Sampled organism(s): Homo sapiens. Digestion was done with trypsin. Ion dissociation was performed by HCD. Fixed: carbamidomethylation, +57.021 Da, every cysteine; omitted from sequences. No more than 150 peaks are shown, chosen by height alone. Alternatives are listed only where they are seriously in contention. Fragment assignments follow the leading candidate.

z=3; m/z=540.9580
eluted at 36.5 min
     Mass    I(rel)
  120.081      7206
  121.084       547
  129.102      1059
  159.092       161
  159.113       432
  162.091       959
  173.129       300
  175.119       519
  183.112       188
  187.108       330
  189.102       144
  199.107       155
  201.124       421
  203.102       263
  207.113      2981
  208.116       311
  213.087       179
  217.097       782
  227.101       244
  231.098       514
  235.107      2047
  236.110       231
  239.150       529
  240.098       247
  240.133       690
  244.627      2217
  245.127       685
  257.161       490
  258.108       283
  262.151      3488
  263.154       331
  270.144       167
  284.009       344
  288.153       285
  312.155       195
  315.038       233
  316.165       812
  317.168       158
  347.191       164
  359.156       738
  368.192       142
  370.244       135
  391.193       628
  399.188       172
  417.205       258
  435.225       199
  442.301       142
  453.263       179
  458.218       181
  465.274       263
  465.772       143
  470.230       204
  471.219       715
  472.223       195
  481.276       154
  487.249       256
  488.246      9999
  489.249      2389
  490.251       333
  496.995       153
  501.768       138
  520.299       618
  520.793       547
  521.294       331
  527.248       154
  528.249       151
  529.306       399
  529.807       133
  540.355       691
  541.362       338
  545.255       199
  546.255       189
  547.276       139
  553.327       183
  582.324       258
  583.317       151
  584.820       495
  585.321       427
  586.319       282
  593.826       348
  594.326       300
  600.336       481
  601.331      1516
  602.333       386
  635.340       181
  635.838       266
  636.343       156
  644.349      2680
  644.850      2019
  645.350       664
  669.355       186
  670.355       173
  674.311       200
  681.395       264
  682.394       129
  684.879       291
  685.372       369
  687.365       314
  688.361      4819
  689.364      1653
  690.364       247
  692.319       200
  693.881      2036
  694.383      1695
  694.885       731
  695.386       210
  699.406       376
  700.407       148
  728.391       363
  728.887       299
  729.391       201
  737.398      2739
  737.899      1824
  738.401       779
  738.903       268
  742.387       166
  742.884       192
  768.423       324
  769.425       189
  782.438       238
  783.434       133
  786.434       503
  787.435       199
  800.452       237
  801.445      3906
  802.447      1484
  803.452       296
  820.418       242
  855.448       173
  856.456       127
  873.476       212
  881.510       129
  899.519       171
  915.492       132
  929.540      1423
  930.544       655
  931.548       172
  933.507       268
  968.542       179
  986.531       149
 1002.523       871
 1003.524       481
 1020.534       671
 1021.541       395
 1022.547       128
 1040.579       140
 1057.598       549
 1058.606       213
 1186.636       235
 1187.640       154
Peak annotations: 175.119 = y1 +R, 262.151 = y2 +S, 391.193 = y3 +E, 488.246 = y4 +P, 244.627 = y4^2, 601.331 = y5 +I, 688.361 = y6 +S, 801.445 = y7 +L, 929.540 = y8 +K, 465.274 = y8^2, 1057.598 = y9 +Q, 529.306 = y9^2, 1186.636 = y10 +E, 593.826 = y10^2, 644.349 = y11^2 +T, 693.881 = y12^2 +V, 737.398 = y13^2 +S, 235.107 = b2 +FS, 435.225 = b4 +VT, 692.319 = b6 +EQ, 820.418 = b7 +K, 933.507 = b8 +L, 1020.534 = b9 +S, 470.230 = y4-18, 471.219 = y4-17, 583.317 = y5-18, 1040.579 = y9-17, 520.299 = y9-18^2, 520.793 = y9-17^2, 584.820 = y10-18^2, 635.340 = y11-18^2, 635.838 = y11-17^2, 684.879 = y12-18^2, 685.372 = y12-17^2, 728.391 = y13-18^2, 217.097 = b2-18, 316.165 = b3-18, 674.311 = b6-18, 915.492 = b8-18, 1002.523 = b9-18, 501.768 = b9-18^2, 207.113 = a2, 159.113 = int(SV-28), 173.129 = int(VT-28), 183.112 = int(VT-18), 187.108 = int(SV), 199.107 = int(PE-28), 201.124 = int(VT), 203.102 = int(TE-28), 213.087 = int(TE-18), 227.101 = int(PE), 231.098 = int(TE), 240.098 = int(EQ-18), 257.161 = int(QK), 258.108 = int(EQ), 270.144 = int(SVT-18), 288.153 = int(SVT), 359.156 = int(TEQ), 370.244 = int(QKL), 442.301 = int(KLSI), 487.249 = int(TEQK), 120.081 = F immonium, 121.084 = F immonium+i, 208.116 = a2+i, 236.110 = b2+i, 245.127 = y4^2+i, 263.154 = y2+i, 317.168 = b3-18+i, 465.772 = y8^2+i, 472.223 = y4-17+i, 489.249 = y4+i, 490.251 = y4+2i, 521.294 = y9-17^2+i, 529.807 = y9^2+i, 585.321 = y10-18^2+i, 594.326 = y10^2+i, 602.333 = y5+i, 636.343 = y11-17^2+i, 644.850 = y11^2+i, 645.350 = y11^2+2i, 689.364 = y6+i, 690.364 = y6+2i, 694.383 = y12^2+i, 694.885 = y12^2+2i, 695.386 = y12^2+3i, 728.887 = y13-18^2+i, 729.391 = y13-18^2+2i, 737.899 = y13^2+i, 738.401 = y13^2+2i, 738.903 = y13^2+3i, 802.447 = y7+i, 803.452 = y7+2i, 930.544 = y8+i, 931.548 = y8+2i, 1003.524 = b9-18+i, 1021.541 = b9+i, 1022.547 = b9+2i, 1058.606 = y9+i, 1187.640 = y10+i
Plausible peptides: {"FSVTEQKLSIPESR": 0.99}
Calculated monoisotopic mass: 1619.8519 Da
Intensity explained: 86%
Cleavages seen: 13 of 13
Source protein: Protocadherin alpha-10 (PCDHA10, Q9Y5I2)
Location: 132-145
Residues the ladder does not order: none